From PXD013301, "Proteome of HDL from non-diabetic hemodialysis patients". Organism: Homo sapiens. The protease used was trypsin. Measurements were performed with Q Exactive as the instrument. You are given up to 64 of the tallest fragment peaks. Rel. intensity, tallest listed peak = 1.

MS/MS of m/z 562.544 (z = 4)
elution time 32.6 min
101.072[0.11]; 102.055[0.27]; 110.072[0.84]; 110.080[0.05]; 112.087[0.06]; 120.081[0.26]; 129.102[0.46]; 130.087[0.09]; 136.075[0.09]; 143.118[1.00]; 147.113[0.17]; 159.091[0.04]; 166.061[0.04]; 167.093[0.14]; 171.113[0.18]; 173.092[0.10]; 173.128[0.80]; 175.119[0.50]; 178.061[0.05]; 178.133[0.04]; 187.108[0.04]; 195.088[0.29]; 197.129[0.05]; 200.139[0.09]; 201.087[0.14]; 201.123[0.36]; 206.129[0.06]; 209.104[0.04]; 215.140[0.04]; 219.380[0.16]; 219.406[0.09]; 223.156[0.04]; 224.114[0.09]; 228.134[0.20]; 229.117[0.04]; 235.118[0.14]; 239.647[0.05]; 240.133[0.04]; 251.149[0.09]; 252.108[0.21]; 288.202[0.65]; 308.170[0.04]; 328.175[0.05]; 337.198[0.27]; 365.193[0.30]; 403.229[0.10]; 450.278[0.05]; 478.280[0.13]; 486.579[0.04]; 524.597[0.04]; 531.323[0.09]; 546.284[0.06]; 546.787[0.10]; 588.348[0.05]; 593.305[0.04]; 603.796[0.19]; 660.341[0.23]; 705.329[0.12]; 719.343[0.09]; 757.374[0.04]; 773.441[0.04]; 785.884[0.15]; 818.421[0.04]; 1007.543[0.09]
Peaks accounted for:
  175.119 y1 +R
  288.202 y2 +L
  403.229 y3 +D
  531.323 y4 +K
  773.441 y6 +LE
  1007.543 y8 +SF
  171.113 b1 +[Carbamidomethyl]-L
  228.134 b2 +G
  705.329 b7
  143.118 a1
  200.139 a2
  308.170 int. GHL
  102.055 immonium E
  110.072 immonium H
  112.087 immonium R-NH3
  120.081 immonium F
Ranked matches:
- [Carbamidomethyl]-LGPHAGDVEGHLSFLEKDLR: 35%
Observed mass: 2246.147 Da